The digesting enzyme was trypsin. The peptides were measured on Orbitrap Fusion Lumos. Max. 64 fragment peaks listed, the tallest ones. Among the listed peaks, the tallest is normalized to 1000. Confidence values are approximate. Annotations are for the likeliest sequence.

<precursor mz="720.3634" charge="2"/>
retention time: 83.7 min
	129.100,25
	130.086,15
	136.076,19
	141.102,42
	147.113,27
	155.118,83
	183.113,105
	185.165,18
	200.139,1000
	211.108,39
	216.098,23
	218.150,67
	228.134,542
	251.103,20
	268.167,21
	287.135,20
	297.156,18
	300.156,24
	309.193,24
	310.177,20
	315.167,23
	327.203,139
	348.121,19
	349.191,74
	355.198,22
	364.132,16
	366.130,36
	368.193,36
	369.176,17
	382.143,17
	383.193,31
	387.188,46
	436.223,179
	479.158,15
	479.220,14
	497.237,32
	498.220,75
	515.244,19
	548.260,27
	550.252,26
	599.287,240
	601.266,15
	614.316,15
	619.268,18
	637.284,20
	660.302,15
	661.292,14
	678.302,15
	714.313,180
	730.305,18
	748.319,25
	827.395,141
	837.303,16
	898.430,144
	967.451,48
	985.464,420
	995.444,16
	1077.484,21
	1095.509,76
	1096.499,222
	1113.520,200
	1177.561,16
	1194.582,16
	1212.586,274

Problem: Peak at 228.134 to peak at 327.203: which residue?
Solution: Gap of 99.069 observed, consistent with residue mass 99.068 for valine (V).

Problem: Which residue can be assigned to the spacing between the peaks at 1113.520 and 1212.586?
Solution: The gap equals 99.066 and corresponds to valine (V), which has a residue mass of 99.068.

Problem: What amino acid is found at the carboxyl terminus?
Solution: Lysine [K].

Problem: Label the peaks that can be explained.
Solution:
147.113: y1+ +K
218.150: y2+ +A
349.191: y3+ +M
436.223: y4+ +S
599.287: y5+ +Y
714.313: y6+ +D
827.395: y7+ +L
898.430: y8+ +A
985.464: y9+ +S
1113.520: y10+ +Q
1212.586: y11+ +V
228.134: b2+ +NI
327.203: b3+ +V
129.100: y1-H2O+
130.086: y1-NH3+
967.451: y9-H2O+
1095.509: y10-H2O+
1096.499: y10-NH3+
548.260: y10-H2O++
1194.582: y11-H2O+
211.108: b2-NH3+
309.193: b3-H2O+
310.177: b3-NH3+
200.139: a2+
216.098: int(QS)
251.103: int(YS)
287.135: int(QSA)
297.156: int(VQS-H2O)
300.156: int(ALD)
315.167: int(VQS)
348.121: int(DYS-H2O)
364.132: int(YSM-H2O)
366.130: int(DYS)
382.143: int(YSM)
387.188: int(SALD)
136.076: immonium Y

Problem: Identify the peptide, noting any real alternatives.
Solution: {"NIVQSALDYSMAK": "99%"}

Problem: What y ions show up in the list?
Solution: y1, y2, y3, y4, y5, y6, y7, y8, y9, y10 and y11.

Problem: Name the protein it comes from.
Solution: Glutamate dehydrogenase (g.30546, A0A1B6F7Z4, Cuerna arida), residues 487 to 499; number of other genes with the same peptide: 1.